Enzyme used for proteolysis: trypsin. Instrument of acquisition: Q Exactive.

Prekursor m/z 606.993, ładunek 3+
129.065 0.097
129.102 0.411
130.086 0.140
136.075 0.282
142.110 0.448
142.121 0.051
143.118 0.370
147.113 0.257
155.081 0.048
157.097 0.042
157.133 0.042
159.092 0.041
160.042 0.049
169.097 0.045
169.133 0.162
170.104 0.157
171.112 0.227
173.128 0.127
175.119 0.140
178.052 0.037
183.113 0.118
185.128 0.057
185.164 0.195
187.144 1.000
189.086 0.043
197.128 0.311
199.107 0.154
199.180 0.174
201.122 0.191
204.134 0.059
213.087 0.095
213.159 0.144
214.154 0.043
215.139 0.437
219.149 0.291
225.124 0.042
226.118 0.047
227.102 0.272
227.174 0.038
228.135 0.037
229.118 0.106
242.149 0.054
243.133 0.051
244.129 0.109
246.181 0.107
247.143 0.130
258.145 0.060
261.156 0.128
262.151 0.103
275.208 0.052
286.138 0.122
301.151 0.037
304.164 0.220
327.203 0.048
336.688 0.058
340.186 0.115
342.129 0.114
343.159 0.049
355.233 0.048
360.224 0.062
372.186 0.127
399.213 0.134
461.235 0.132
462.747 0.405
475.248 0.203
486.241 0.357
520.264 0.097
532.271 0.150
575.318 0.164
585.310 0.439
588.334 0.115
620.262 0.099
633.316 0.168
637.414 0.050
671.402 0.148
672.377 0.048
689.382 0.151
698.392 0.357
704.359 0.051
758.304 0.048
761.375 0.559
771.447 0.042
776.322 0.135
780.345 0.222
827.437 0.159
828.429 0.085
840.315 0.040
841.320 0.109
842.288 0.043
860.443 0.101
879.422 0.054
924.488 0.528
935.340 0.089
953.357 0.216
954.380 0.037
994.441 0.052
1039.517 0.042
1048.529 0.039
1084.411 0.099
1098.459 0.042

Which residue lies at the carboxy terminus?
Lysine (K).

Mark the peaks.
* 761.375 = y8
* 129.102 = y1-H2O
* 219.149 = a2
* 147.113 = y1
* 304.164 = b3
* 633.316 = y6
* 575.318 = b6
* 532.271 = y5
* 130.086 = y1-NH3
* 461.235 = y4
* 247.143 = b2
* 261.156 = y2
* 372.186 = y3-H2O
* 244.129 = y2-NH3
* 860.443 = y9
* 704.359 = y7
* 672.377 = b7
* 771.447 = b8
* 1048.529 = y11

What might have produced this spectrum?
VFGITGPVSTVGATAAENK
Confidence: 99%

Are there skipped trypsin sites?
No.

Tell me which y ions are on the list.
y1, y2, y4, y5, y6, y7, y8, y9 and y11.

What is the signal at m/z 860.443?
m/z 860.443 is assigned as y9, that is, the last 9 residues (VGATAAENK), charge 1+.

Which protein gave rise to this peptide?
Poly(A) polymerase (PAP1, P29468), residues 6 to 24.